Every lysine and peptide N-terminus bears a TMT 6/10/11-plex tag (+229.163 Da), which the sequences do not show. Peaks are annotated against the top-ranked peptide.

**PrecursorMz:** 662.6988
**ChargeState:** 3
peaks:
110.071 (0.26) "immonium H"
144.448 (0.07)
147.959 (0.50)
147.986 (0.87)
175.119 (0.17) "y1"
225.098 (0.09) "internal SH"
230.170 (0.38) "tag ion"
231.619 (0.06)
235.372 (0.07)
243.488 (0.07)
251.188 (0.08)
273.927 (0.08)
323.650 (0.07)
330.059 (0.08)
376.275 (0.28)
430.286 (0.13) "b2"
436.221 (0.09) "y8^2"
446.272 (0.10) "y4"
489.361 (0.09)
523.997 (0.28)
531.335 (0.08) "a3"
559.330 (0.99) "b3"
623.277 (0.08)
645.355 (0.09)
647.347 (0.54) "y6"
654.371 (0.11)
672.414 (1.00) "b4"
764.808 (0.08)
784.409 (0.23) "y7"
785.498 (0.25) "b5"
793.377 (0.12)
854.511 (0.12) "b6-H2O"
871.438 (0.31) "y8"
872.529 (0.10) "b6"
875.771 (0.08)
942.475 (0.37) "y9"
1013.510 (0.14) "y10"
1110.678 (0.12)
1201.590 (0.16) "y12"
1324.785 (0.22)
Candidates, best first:
* SLEIISTAASHSNSAIR	0.99
Elemental formula: C81[13C]4H145N24[15N]O29 | Mass error: +0.1 ppm | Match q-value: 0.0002 | Observed mass: 1985.075 Da | Stretches of unproven order: S1-L2, S12-N13, S14-I16

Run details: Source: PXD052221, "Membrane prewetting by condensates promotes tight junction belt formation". The specimen is from Canis lupus familiaris. Digestion protease: trypsin. The experiment used Orbitrap Fusion Lumos as its mass spectrometer.